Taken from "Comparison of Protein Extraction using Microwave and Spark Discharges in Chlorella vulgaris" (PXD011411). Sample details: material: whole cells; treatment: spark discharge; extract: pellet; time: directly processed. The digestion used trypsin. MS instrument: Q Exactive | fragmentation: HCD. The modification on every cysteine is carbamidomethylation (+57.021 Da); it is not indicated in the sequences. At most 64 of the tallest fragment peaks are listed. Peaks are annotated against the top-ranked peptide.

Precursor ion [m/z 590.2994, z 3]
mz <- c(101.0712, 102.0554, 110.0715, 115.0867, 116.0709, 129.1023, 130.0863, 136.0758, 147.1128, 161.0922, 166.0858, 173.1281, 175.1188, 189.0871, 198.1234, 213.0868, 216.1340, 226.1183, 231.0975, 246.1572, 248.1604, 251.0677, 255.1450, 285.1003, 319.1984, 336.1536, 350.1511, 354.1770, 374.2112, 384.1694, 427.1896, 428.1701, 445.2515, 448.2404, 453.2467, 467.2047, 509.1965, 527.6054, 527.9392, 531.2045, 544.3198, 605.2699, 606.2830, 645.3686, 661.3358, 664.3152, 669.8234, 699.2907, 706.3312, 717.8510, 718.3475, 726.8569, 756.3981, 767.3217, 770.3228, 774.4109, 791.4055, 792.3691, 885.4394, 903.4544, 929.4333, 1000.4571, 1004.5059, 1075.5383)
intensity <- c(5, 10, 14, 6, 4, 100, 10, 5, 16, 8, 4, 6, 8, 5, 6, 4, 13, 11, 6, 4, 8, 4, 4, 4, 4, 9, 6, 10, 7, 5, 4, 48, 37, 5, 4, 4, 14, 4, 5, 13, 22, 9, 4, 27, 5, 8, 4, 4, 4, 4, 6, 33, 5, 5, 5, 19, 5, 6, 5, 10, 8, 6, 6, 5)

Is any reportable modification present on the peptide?
No, none.

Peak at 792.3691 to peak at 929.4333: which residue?
The interval measures 137.0642 and matches histidine (H), residue mass 137.0589.

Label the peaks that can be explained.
{"147.11": "y1 +K", "248.16": "y2 +T", "319.20": "y3 +A", "448.24": "y4 +E", "664.32": "y6 +TD", "792.37": "y7 +Q", "929.43": "y8 +H", "726.86": "y13^2+", "527.61": "y14^3+ +K", "189.09": "b2 +TS", "129.10": "y1-H2O", "130.09": "y1-NH3", "116.07": "y2-NH3^2+", "669.82": "y12-NH3^2+", "717.85": "y13-H2O^2+", "718.35": "y13-NH3^2+", "161.09": "a2", "354.18": "internal-PQQ", "453.25": "internal-PQQV", "101.07": "imm(Q)", "102.06": "imm(E)", "110.07": "imm(H)", "527.94": "y14^3+ isotope"}

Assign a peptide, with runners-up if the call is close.
TSKPQQVAHQTDEATK - secure